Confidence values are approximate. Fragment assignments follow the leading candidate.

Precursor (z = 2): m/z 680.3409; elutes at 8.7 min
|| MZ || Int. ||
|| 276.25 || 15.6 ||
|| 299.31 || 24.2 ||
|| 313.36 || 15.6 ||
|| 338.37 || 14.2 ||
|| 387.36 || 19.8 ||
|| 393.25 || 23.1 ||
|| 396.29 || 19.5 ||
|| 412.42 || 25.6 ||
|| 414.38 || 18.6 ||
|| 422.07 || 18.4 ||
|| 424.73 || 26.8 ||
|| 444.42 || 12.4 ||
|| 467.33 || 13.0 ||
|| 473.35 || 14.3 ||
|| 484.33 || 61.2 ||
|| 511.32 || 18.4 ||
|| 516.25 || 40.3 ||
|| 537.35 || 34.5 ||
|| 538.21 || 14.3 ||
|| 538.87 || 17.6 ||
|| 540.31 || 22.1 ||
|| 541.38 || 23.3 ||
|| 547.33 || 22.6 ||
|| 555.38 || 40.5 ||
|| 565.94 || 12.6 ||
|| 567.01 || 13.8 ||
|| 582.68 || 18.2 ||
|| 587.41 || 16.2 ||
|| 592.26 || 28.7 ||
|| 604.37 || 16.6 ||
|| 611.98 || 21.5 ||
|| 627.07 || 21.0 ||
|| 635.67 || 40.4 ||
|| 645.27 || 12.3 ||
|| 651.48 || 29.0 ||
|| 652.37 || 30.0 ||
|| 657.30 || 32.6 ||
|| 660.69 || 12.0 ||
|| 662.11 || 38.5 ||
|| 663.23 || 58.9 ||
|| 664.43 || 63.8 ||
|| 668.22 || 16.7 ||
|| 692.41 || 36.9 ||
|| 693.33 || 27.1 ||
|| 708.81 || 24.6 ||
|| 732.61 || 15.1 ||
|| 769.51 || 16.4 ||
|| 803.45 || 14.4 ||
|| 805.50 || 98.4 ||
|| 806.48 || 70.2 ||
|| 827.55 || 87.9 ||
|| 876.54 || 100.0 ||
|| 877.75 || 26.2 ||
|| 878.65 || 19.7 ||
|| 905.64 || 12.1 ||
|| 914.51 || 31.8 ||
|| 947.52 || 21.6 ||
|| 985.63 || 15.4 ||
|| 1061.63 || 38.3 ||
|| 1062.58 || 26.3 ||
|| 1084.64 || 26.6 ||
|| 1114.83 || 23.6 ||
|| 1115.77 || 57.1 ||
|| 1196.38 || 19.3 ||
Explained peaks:
y2: 276.25
y6: 692.41
y7: 805.50
y8: 876.54
y9: 947.52
y10: 1061.63
b3: 299.31
b5: 484.33
b6: 555.38
b8: 769.51
b11: 1084.64
b4-NH3: 396.29
b5-NH3: 467.33
b6-H2O: 537.35
b7-NH3: 651.48
b6-H2O 13C: 538.21
y10 13C: 1062.58
Interpretation: AVQNAAITEGEEK (0.99)
Modified residues: none; Elemental formula: C56H94N16O23; Calculated monoisotopic mass: 1358.6678 Da; Mass error: -0.4 ppm; Explained intensity: 33%; Backbone bonds with an ion: 7 of 12; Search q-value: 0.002; From protein: Nucleosome assembly protein (692892, A0A8R2DN66); Protein's organism: Bombyx mori; Precursor neutral mass: 1358.667 Da

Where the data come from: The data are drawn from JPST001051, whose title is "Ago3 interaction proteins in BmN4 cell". The origin of the sample is Bombyx mori. The study looks for proteins that co-immunoprecipitate with the PIWI protein Ago3 in silkworm BmN4 cells, to find a Vasa-like helicase acting in piRNA ping-pong amplification. Lysates prepared with or without 1 mM EDTA were immunoprecipitated with anti-Ago3 antibody and the bound proteins were identified by mass spectrometry. Sample details: strain: BmN4; material: cell lysate; extract: anti-Ago3 immunoprecipitate. Proteins were cut into peptides with trypsin. Spectra from LTQ Orbitrap Velos, fragmentation method CID. Expect fragment mass errors of up to 0.5 m/z.